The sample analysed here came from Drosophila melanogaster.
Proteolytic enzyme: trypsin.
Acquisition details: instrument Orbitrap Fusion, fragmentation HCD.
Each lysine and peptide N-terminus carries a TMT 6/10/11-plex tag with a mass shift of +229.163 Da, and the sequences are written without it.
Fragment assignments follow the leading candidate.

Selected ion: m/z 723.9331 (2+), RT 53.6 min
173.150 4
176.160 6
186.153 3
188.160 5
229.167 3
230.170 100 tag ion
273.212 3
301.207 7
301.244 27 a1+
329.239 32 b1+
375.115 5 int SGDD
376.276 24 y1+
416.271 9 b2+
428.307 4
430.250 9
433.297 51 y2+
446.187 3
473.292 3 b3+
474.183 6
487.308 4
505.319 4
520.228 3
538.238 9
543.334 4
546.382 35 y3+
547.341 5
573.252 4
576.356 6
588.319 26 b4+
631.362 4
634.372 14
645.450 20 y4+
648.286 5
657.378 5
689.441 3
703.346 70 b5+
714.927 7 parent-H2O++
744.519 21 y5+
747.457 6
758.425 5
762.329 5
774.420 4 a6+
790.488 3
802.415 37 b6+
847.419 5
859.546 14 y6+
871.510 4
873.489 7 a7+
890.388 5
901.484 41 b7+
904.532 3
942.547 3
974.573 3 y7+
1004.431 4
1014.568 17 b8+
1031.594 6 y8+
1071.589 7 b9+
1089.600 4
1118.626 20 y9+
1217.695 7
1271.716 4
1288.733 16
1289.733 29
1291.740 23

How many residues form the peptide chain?
10 residues long.

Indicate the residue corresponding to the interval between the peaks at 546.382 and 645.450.
Measured gap 99.068 versus residue mass 99.068: a match to valine (V).

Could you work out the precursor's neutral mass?
Neutral mass = 2 × (m/z − 1.00728) = 1445.852 Da.

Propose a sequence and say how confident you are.
  VSGDDVVIGK (99%)

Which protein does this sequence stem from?
DNA-directed RNA polymerase II subunit RPB2 (Polr2B, P08266), residues 862 to 871.